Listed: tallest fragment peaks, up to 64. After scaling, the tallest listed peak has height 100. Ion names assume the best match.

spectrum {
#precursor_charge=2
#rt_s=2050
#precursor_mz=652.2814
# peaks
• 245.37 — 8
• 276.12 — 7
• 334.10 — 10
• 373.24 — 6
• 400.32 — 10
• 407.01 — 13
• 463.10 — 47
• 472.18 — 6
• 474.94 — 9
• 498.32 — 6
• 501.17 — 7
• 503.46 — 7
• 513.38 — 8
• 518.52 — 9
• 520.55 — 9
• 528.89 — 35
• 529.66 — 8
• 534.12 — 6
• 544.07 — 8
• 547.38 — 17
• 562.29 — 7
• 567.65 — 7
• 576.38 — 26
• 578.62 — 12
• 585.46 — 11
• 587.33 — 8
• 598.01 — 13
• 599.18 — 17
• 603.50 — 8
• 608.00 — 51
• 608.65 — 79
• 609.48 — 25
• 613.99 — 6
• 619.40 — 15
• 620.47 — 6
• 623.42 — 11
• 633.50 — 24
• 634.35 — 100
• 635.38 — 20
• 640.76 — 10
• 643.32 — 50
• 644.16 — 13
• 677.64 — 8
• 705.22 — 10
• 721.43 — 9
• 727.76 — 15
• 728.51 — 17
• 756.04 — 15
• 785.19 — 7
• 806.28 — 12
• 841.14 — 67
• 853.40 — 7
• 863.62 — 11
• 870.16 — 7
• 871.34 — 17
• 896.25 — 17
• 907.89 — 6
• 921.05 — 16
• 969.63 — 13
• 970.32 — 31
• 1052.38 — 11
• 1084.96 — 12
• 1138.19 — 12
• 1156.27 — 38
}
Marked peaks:
334.10  y3 +DAE
463.10  y4 +E
576.38  y5 +I
705.22  y6 +E
806.28  y7 +T
921.05  y8 +D
498.32  b5
599.18  b6 +T
841.14  b8 +EI
970.32  b9 +E
1156.27  b11 +DA
643.32  precursor-H2O^2
Putative peptide: GVPEDTEIEDAE [99%]
Mods: none
Theoretical neutral mass: 1302.5463 Da
Mass error: +1.5 ppm
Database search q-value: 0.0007
Precursor neutral mass: 1302.548 Da

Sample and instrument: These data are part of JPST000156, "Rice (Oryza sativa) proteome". This one is from Oryza sativa. Conditions of this sample: material: undifferentiated cultured cells; extract: tryptic digest; fraction: SCX flow-through. Proteins were cut into peptides with trypsin. Acquisition details: instrument LTQ Orbitrap, fragmentation CID. Expect fragment mass errors of up to 0.5 m/z.